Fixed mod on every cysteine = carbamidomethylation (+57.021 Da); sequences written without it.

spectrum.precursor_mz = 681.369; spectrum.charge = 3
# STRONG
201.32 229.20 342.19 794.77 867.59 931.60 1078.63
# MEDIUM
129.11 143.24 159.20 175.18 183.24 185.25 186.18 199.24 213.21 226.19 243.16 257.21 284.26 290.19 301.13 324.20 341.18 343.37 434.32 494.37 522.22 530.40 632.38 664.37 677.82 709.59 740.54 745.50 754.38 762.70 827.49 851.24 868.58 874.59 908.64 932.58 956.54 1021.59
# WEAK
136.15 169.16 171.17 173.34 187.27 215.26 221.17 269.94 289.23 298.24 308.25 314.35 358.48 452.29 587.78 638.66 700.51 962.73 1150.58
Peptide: EVLIGIEDNKPQAISM(ox)LR
Confidence: confident, 99%
Explained intensity: 37% | Order taken from the database: G5-I6, N9-K10, P11-I14, S15-L17
Ions assigned: 175.18 [y1], 522.22 [y4], 931.60 [y8], 587.78 [y10^2+], 709.59 [y12^2+], 794.77 [y14^2+], 851.24 [y15^2+], 638.66 [y17^3+], 229.20 [b2], 342.19 [b3], 754.38 [b7], 324.20 [b3-H2O], 494.37 [b5-H2O], 201.32 [a2], 314.35 [a3], 530.40 [y9^2+ or y14^3+], 932.58 [y8 isotope]

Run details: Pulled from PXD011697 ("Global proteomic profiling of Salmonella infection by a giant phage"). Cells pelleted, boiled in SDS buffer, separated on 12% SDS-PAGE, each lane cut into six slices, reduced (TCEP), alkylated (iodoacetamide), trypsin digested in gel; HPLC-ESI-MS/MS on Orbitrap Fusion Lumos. Conditions of this sample: organism: Salmonella enterica serovar Typhimurium; material: cells; medium: M9CA medium with glucose. The digesting enzyme was trypsin. Measurements were performed with Orbitrap Fusion Lumos as the instrument. Fragment m/z values are accurate only to about 0.5.